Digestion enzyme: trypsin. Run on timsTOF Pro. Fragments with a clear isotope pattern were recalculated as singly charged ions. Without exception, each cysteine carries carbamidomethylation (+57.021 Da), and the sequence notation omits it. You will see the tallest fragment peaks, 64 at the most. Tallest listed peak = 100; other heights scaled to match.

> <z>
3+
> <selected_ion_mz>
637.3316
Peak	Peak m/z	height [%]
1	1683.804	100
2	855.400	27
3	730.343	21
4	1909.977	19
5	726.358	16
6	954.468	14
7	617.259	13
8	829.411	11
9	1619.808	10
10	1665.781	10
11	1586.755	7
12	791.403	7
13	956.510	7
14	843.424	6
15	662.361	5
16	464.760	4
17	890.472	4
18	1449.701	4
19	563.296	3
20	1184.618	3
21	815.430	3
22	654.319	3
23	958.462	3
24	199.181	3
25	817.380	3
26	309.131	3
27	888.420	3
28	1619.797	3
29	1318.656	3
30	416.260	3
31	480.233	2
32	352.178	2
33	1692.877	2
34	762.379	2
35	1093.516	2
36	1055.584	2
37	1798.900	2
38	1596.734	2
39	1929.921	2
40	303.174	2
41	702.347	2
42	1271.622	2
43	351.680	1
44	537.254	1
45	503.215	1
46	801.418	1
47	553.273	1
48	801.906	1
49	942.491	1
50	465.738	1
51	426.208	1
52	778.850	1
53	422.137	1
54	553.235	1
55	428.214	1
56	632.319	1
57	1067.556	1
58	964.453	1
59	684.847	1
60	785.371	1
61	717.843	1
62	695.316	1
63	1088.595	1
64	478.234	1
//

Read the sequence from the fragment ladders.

Neutral precursor mass: 1908.973 Da, from m/z 637.3316 at charge 3+.

y series, read from the C-terminus, beginning at water plus a proton (19.018):
y2 303.174: +284.156 = tentatively Q + R, order unknown
y3 416.260: +113.086 = L/I
y4 563.296: +147.036 = M(+15.99)
y5 726.358: +163.062 = Y
y6 855.400: +129.042 = E
y7 954.468: +99.068 = V
y8 1067.556: +113.088 = L/I
y10 1318.656: +251.100 = tentatively H + N, order unknown
y11 1449.701: +131.045 = M
y12 1586.755: +137.054 = H
y13 1683.804: +97.049 = P
The last y ion falls 226.18 short of MH+, which corresponds to a gap consistent with L/I + L/I

b series | from N-terminus | start H+ (1.007):
b ion 843.424: +842.417 = an unread stretch
b ion 956.510: +113.086 = L/I
b ion 1055.584: +99.074 = V
b ion 1184.618: +129.034 = E

Sequence with mass gaps: (226.18 Da)PHM(251.100 Da)LVEYM(ox)L(284.156 Da). Read L as L or I.

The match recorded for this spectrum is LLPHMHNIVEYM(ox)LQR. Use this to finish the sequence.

226.18: LL, 226.168 by calculation
251.100: HN, 251.102 by calculation
284.156: QR, 284.160 by calculation
Its calculated mass is 1908.970 Da, and the precursor gives 1908.973.

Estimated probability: 0.99
Annotated peaks: {"a2": 199.181, "y2": 303.174, "y3": 416.260, "PHMH internal": 503.215, "y4": 563.296, "PHMHN internal": 617.259, "y5-CH4SO": 662.361, "y5": 726.358, "PHMHNI internal": 730.343, "y12-NH3^2": 785.371, "y6-CH4SO": 791.403, "a7": 815.430, "b7": 843.424, "y6": 855.400, "y7-CH4SO": 890.472, "y7": 954.468, "b8": 956.510, "b9": 1055.584, "y8": 1067.556, "b10": 1184.618, "y10": 1318.656, "y11": 1449.701, "y12": 1586.755, "y13-CH4SO": 1619.808, "y13-H2O": 1665.781, "y13": 1683.804, "p": 1909.977}